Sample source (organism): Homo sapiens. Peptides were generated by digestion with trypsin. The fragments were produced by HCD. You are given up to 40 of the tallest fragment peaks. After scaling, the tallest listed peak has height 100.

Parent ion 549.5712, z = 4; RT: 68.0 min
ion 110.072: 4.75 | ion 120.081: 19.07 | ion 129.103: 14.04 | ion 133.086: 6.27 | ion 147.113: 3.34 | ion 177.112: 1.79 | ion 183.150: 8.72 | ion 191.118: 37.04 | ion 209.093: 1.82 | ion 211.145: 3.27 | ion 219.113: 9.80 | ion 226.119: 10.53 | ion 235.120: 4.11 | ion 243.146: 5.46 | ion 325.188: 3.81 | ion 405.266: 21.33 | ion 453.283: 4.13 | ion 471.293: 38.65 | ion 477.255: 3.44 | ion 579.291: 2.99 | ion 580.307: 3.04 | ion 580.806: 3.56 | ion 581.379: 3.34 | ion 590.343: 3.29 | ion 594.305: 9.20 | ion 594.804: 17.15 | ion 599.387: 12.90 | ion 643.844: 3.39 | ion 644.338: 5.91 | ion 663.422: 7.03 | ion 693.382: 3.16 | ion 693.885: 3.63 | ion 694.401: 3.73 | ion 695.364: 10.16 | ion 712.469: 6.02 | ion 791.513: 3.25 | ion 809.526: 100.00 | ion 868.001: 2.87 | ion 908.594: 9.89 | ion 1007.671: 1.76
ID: AFNKPHLANGHVVPIKPQVK at M+1 (leaning); else AFNKPHLAN[+0.9840]GHVVPIKPQVK (doubtful)
A deamidated peptide is hard to tell from a heavier isotope of the unmodified one.
From protein: Mitotic interactor and substrate of PLK1 (MISP, Q8IVT2) | Residues: 233-252 | Neutral mass: 2194.256 Da (M+1 peak)
Identified fragments for the leading candidate:
- imm. H, 110.07
- imm. F, 120.08
- y_1-H2O, 129.10
- y_1, 147.11
- internal-PI-CO, 183.15
- a_2, 191.12
- internal-PI, 211.15
- b_2, 219.11
- internal-PQ, 226.12
- internal-PH, 235.12
- internal-NK, 243.15
- internal-PQV, 325.19
- y_7 2+, 405.27
- y_4-H2O, 453.28
- y_4, 471.29
- internal-NKPH, 477.26
- b_11 2+, 594.31
- b_11 2+ M+1, 594.80
- y_5, 599.39
- b_12 2+, 643.84
- internal-PIKPQV, 663.42
- b_13 2+, 693.38
- b_13 2+ M+1, 693.89
- b_6, 695.36
- y_6, 712.47
- y_7, 809.53
- y_8, 908.59
- y_9, 1007.67